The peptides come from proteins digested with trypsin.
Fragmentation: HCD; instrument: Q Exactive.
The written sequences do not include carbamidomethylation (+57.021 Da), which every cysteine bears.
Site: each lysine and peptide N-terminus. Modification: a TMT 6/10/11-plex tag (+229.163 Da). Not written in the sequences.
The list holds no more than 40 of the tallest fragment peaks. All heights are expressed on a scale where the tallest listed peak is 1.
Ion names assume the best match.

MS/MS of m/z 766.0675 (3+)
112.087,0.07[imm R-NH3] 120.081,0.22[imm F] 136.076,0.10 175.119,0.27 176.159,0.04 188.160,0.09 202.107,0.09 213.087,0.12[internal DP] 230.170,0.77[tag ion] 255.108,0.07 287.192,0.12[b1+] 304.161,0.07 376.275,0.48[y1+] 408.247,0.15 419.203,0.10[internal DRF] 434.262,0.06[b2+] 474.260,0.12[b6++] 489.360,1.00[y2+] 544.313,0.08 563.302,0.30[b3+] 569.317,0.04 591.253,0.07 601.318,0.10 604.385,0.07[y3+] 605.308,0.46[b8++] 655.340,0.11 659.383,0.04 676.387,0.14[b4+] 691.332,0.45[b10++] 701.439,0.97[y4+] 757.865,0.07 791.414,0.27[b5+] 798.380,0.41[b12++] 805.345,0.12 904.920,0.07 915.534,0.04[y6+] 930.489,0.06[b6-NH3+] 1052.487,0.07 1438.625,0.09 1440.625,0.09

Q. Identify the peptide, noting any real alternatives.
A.
#1 GFELDRFDGDVDPDLK - confident